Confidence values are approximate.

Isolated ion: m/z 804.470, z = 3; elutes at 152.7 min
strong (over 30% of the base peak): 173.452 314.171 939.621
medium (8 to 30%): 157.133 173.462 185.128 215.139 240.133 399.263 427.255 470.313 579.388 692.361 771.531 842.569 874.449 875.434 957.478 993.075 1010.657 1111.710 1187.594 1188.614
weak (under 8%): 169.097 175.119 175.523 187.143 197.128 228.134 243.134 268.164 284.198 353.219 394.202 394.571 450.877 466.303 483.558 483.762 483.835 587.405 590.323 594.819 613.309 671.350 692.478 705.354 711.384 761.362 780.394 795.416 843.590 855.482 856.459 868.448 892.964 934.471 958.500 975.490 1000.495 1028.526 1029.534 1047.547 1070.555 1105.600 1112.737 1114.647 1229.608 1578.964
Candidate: LAEIYDKPWALTAPAAILLLTK
Confidence in the match: near certain, 99%
Modifications: none; Calculated monoisotopic mass: 2410.3876 Da; Neutral mass: 2410.388 Da
Fragment annotation: 587.405 -> y5; 771.531 -> y7; 842.569 -> y8; 939.621 -> y9; 470.313 -> y9²⁺; 1010.657 -> y10; 1111.710 -> y11; 1578.964 -> y15; 993.075 -> y18²⁺; 185.128 -> b2; 314.171 -> b3; 427.255 -> b4; 590.323 -> b5; 705.354 -> b6; 1187.594 -> b10; 856.459 -> b16²⁺; 692.361 -> b12-H2O²⁺; 157.133 -> a2; 169.097 -> internal AP; 187.143 -> internal LT-CO; 197.128 -> internal LT-H2O; 215.139 -> internal LT; 240.133 -> internal APA; 243.134 -> internal EI; 353.219 -> internal PAAI; 466.303 -> internal PAAIL; 579.388 -> internal PAAILL

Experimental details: The sample: material: cell lysate; treatment: vehicle (DMSO); time: 4 h. Cleaved with trypsin. MS used: Orbitrap Fusion.